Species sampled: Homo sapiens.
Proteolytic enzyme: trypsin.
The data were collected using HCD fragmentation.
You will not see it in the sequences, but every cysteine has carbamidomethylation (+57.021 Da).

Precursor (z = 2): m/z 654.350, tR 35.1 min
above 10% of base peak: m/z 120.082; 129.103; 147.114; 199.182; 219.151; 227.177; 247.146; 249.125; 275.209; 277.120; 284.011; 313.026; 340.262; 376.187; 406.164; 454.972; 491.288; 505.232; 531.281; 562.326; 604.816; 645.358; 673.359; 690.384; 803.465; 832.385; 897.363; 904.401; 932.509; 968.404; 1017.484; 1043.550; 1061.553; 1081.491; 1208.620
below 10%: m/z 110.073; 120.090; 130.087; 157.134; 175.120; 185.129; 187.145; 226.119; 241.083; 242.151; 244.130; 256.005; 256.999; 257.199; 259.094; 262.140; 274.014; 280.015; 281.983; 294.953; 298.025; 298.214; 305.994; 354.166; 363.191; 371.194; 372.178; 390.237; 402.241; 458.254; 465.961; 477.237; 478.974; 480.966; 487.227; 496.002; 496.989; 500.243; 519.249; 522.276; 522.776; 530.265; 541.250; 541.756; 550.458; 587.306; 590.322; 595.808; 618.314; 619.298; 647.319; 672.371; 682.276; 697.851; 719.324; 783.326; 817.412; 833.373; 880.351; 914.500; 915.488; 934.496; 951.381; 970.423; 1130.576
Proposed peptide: VFEELQATDKK
How sure: 99%
Modified residues: none
Elemental formula: C58H94N14O20
Theoretical neutral mass: 1306.6769 Da
Intensity explained: 66%
From protein: Nuclear pore complex protein Nup107 (NUP107, P57740)
Protein positions: 492-502
Species: Homo sapiens
Measured neutral mass: 1306.685 Da
Peak labels: 1061.553 = y9; 219.151 = a2; 120.082 = immonium F; 247.146 = b2; 604.816 = y10^2; 932.509 = y8; 803.465 = y7; 690.384 = y6; 275.209 = y2; 562.326 = y5; 531.281 = y9^2; 376.187 = b3; 1208.620 = y10; 277.120 = FE internal; 129.103 = y1-H2O; 673.359 = y6-NH3; 1043.550 = y9-H2O; 505.232 = b4; 491.288 = y4; 147.114 = y1; 249.125 = FE-CO internal; 406.164 = FEE internal; 259.094 = EE internal; 672.371 = y6-H2O; 390.237 = y3; 522.776 = y9-H2O^2 isotope; 522.276 = y9-H2O^2; 914.500 = y8-H2O; 519.249 = FEEL internal; 915.488 = y8-NH3; 590.322 = a5; 372.178 = EEL internal; 241.083 = EE-H2O internal; 130.087 = y1-NH3; 242.151 = LQ internal; 817.412 = b7; 477.237 = a4; 257.199 = y2-H2O; 595.808 = y10-H2O^2; 618.314 = b5; 371.194 = ELQ internal; 354.166 = EEL-H2O internal; 402.241 = y7^2; 487.227 = b4-H2O; 244.130 = DK internal